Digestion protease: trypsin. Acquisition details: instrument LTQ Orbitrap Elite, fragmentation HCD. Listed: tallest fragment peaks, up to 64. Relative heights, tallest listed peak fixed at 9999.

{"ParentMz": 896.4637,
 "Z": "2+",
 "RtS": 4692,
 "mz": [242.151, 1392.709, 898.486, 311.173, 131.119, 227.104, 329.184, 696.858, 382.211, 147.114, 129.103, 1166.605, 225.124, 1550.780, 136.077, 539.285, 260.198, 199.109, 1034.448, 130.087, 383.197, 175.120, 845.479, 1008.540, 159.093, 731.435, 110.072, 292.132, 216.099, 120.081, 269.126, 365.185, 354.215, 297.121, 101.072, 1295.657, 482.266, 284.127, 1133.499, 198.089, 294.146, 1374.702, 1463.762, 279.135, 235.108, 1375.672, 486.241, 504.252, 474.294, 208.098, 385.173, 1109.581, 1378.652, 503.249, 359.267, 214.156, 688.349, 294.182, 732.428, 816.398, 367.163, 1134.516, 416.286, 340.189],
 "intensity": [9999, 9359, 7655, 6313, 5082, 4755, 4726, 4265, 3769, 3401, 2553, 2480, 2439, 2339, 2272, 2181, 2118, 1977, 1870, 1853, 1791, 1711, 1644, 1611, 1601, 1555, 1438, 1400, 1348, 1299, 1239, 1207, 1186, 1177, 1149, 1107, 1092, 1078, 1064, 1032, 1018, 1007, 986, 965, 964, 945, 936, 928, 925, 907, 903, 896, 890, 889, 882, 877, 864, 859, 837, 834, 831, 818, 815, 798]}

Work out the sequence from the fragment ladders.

Precursor neutral mass is 1790.913 Da (m/z 896.4637, charge state 2+).

Stepping through the y ions from the C-terminus, beginning from water plus a proton (19.018):
y1 147.114: +128.096 = K
y2 260.198: +113.084 = L/I
y3 359.267: +99.069 = V
y4 474.294: +115.027 = D
y(n) 731.435: +257.141 = a gap that may be E + K, or R + T (this step gives no order)
y(n) 845.479: +114.044 = N
y(n) 1008.540: +163.061 = Y
y(n) 1109.581: +101.041 = T
y(n) 1166.605: +57.024 = G
y(n) 1295.657: +129.052 = E
y(n) 1392.709: +97.052 = P
y(n) 1550.780: +158.071 = a gap that may be A + S, or G + T (this step gives no order)
Final y -> MH+: 241.14 = a gap that may be L/I + Q (this step gives no order)

The b series goes from the N-terminus, and its starting value is a proton (1.007):
b2 242.151: +241.144 = a gap that may be L/I + Q (this step gives no order)
b3 329.184: +87.033 = S

The complement of y 1392.709 lies 71.03 from b 329.184: A

From these steps alone: <241.144>SAPEGTYN<257.141>DVLK. Leu and Ile weigh the same, so both are written L.

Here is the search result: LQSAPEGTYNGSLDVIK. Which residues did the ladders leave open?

The gap of 241.144 is LQ, calculated 241.143.
The gap of 257.141 is GSL, calculated 257.138.
Calculated mass 1790.905 Da; observed 1790.913 Da.

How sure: 0.99
Marked peaks: 101.072 (Imm-Q), 129.103 (y1-H2O), 130.087 (y1-NH3), 136.077 (Imm-Y), 147.114 (y1), 198.089 (int. QS-H2O), 199.109 (int. PE-CO), 214.156 (a2), 216.099 (int. QS), 225.124 (b2-NH3), 227.104 (int. PE), 242.151 (b2), 260.198 (y2), 284.127 (int. PEG), 311.173 (b3-H2O), 329.184 (b3), 359.267 (y3), 382.211 (b4-H2O), 383.197 (b4-NH3), 385.173 (int. SAPE), 474.294 (y4), 688.349 (y13-NH3^2), 696.858 (y13^2), 731.435 (y7), 845.479 (y8), 1008.540 (y9), 1109.581 (y10), 1166.605 (y11), 1295.657 (y12), 1374.702 (y13-H2O), 1375.672 (y13-NH3), 1392.709 (y13), 1550.780 (y15)